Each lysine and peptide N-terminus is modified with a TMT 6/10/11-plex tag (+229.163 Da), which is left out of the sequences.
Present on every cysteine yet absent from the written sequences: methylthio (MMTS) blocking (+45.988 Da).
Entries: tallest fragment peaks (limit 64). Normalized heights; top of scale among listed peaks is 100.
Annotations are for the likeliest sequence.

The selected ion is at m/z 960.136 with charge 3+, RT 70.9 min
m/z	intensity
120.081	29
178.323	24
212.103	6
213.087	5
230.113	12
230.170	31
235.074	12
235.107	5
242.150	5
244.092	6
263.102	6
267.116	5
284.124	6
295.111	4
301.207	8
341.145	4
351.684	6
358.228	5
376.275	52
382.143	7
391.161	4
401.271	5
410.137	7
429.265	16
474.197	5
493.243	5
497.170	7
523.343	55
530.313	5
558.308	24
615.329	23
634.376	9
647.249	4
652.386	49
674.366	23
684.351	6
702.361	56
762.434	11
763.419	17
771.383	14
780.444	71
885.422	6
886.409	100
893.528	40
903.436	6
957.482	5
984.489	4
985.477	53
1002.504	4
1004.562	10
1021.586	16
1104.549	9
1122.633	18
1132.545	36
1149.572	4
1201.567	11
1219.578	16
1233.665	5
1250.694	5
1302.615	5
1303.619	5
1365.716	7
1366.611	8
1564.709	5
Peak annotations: nothing assigned
Potential peptides: no reliable match
Precursor neutral mass: 2877.386 Da

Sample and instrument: Sample origin: Mus musculus. Sample conditions: strain: C57BL/6J; material: quadriceps muscle; extract: TiO2 phosphopeptide enrichment (acetyl-lysine flow-through); sex: female; mixed groups: young, aged, aged + Corylin, pooled reference. Cleavage enzyme: trypsin. The experiment used Orbitrap Fusion Lumos as its mass spectrometer.